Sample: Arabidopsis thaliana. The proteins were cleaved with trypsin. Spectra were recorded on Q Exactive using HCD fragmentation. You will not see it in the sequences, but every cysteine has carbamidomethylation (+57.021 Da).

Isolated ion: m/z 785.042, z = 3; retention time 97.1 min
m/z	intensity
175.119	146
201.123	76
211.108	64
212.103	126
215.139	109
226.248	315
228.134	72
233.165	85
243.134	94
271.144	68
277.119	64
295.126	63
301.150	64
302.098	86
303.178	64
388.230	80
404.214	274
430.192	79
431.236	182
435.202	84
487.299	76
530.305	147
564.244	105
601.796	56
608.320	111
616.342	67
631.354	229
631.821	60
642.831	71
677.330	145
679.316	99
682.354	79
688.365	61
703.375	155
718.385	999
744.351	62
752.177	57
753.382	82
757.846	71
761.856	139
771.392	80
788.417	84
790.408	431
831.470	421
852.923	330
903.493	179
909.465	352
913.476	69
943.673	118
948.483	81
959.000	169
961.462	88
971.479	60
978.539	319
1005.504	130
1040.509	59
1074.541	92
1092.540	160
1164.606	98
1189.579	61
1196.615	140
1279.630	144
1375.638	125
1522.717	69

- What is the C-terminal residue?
  It is arginine (R).

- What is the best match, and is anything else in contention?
  ASAAESNLNLS[Phospho]PSQLSSEVVNR
How sure: highly likely

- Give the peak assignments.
  y7	790.408
y15-H2O^2	852.923
y8	903.493
y21-H3PO4^2	1092.540
y6	703.375
y1	175.119
b3-H2O	212.103
y11^2	608.320
y3	388.230
b5	430.192
y4	487.299
y12-H3PO4^2	642.831
y17-H3PO4^2	913.476
y5	616.342
b4	301.150
b8	744.351
b10	971.479
b11-H3PO4	1040.509
Probably co-isolated: LKEGNPAGCHVVIVDDLVQSGGTLIECQK (4+, m/z 784.90): y3 435.202, y4 564.244, y5 677.330, y8 948.483, y9 1005.504